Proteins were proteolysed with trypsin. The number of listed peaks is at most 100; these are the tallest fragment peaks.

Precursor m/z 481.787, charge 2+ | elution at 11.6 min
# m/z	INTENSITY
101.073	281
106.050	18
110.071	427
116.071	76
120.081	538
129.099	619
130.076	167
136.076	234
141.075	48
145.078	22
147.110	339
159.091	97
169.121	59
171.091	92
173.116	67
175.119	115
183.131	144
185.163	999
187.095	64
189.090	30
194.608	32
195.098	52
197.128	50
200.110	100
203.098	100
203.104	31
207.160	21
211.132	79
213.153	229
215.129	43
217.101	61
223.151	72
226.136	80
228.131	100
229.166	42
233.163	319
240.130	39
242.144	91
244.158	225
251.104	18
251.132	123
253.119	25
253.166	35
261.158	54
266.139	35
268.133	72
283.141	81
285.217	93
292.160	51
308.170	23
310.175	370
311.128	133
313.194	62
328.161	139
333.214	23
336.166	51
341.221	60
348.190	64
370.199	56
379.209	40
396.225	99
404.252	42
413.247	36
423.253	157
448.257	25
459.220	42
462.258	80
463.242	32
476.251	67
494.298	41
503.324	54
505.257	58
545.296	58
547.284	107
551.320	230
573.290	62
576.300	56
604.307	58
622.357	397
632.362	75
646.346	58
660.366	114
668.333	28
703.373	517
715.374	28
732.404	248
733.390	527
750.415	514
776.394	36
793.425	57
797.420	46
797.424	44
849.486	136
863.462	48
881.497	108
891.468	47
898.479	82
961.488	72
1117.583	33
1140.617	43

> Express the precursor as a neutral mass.
M = (m/z − 1.00728) × 2 = 961.559 Da.

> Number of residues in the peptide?
The peptide is 9 residues long.

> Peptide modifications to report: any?
No, there is none to report.

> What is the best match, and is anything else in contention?
LVQAGAIYK - 0.99

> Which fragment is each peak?
136.076 = Imm-Y | 147.110 = y1 | 185.163 = a2 | 310.175 = y2 | 328.161 = internal QAGA | 341.221 = b3 | 348.190 = internal AIY | 494.298 = y4 | 551.320 = y5 | 622.357 = y6 | 733.390 = y7-NH3 | 750.415 = y7 | 849.486 = y8

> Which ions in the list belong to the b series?
b3.

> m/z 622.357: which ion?
m/z 622.357 is identified as y6, representing the last 6 residues (AGAIYK), charge 1+.